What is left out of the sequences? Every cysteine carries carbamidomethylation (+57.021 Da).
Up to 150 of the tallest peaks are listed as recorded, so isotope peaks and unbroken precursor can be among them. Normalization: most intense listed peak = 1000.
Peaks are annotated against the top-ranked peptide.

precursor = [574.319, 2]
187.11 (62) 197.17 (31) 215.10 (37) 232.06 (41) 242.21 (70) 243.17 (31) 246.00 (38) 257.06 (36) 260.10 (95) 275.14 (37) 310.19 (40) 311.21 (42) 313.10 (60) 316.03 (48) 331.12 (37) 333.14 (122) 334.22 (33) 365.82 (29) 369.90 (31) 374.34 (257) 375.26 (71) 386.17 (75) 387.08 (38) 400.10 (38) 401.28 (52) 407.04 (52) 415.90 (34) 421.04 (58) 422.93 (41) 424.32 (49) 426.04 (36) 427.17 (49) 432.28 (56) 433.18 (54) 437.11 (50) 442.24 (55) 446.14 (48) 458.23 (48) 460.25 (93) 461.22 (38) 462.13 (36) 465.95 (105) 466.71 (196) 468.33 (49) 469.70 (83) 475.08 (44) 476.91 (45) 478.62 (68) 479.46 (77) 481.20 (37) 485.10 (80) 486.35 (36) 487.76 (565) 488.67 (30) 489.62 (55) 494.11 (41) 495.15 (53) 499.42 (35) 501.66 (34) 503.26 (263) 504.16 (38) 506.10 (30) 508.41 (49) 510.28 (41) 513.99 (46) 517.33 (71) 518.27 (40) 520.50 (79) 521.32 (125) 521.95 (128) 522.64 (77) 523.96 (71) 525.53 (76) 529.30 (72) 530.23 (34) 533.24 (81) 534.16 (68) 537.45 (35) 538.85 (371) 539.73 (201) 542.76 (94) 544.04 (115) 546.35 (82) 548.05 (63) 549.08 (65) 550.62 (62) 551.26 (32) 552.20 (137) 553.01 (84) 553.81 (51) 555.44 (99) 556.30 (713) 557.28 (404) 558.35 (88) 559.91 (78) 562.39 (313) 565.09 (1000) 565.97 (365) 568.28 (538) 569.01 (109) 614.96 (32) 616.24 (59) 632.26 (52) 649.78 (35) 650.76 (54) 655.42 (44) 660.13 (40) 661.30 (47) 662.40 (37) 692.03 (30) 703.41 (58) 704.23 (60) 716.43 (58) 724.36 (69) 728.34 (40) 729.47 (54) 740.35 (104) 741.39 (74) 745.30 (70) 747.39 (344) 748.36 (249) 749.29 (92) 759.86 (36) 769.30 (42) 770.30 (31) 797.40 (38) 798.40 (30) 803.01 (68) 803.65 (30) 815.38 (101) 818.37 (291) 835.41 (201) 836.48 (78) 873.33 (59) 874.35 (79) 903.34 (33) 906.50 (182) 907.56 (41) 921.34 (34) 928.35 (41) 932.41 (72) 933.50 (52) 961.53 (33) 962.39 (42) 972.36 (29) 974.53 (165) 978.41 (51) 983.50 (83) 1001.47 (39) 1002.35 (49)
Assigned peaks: 333.14 is y3 +SVK | 432.28 is y4 +V | 533.24 is y5 +T | 661.30 is y6 +Q | 835.41 is y8 +SS | 906.50 is y9 +A | 503.26 is y10(2+) +V | 538.85 is y11(2+) +A | 313.10 is b4 | 400.10 is b5 +S | 815.38 is b9 | 1001.47 is b11 +SV | 818.37 is y8-17 | 797.40 is b9-18 | 983.50 is b11-18 | 565.09 is precursor-18(2+) | 836.48 is y8 iso1 | 907.56 is y9 iso1
Best match: AAVASSQTVSVK 99%
PTMs: none
Chemical formula: C48H86N14O18
Calculated monoisotopic mass: 1146.6245 Da
Bond coverage: 10 of 11
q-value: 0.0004
Measured neutral mass: 1146.623 Da
Order taken from the database: S10-V11

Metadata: The proteins had been digested by trypsin. Fragmented using CID. Fragment tolerance: 0.5 m/z.